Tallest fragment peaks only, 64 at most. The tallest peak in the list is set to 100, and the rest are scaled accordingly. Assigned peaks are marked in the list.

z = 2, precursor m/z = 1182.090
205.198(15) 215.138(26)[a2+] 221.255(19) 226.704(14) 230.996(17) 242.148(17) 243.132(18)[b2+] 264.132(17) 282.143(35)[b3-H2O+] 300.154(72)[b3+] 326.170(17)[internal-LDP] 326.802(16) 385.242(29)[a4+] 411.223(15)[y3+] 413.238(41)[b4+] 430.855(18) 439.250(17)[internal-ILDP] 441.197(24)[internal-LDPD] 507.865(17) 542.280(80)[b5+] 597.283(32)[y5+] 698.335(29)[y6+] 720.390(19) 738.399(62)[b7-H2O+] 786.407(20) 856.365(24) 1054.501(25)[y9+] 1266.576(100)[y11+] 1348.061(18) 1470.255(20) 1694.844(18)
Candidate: (ac)-LSGLEITILDPDLDQTGEYTK
Conf.: 40%
Observed mass: 2362.165 Da

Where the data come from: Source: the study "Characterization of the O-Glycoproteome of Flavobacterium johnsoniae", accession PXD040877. The sample originates from Flavobacterium johnsoniae UW101. The protease here was trypsin. Mass spectrometer: Orbitrap Fusion Lumos.